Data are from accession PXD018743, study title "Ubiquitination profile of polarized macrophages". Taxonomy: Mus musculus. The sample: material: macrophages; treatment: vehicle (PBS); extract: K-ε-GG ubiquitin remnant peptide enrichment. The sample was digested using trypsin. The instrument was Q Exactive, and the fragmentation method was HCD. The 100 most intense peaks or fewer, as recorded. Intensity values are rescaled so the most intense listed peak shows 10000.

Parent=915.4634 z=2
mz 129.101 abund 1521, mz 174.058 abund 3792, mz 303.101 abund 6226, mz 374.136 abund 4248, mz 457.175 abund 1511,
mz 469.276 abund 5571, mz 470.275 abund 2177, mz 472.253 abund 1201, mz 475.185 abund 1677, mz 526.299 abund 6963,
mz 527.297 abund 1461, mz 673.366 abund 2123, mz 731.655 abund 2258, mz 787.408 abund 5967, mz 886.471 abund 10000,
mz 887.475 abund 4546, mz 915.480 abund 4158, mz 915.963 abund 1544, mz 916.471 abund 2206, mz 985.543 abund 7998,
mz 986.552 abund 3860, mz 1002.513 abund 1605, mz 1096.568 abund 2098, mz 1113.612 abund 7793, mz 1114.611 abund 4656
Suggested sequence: (ac)-MEATK(gg)QVVNFGPGPAK - almost certain
Modifications: acetylation on the N-terminus and a diglycine remnant of ubiquitin on K5
Chemical formula: C80H128N22O25S
Monoisotopic mass: 1828.9142 Da
Error: -1.0 ppm
Matched intensity: 86%
Taxon: Mus musculus
Observed mass: 1828.912 Da
Stretches of unproven order: P12-K16
Peak assignments:
| m/z | ion |
|---|---|
| 129.10 | y1-H2O+ |
| 174.06 | b1+ |
| 303.10 | b2+ |
| 374.14 | b3+ |
| 457.18 | b4-H2O+ |
| 469.28 | y5+ |
| 470.28 | internal K(gg)QV |
| 472.25 | internal TK(gg)Q |
| 475.19 | b4+ |
| 526.30 | y6+ |
| 673.37 | y7+ |
| 787.41 | y8+ |
| 886.47 | y9+ |
| 887.48 | y9+ 13C |
| 985.54 | y10+ |
| 986.55 | y10+ 13C |
| 1096.57 | y11-NH3+ |
| 1113.61 | y11+ |
| 1114.61 | y11+ 13C |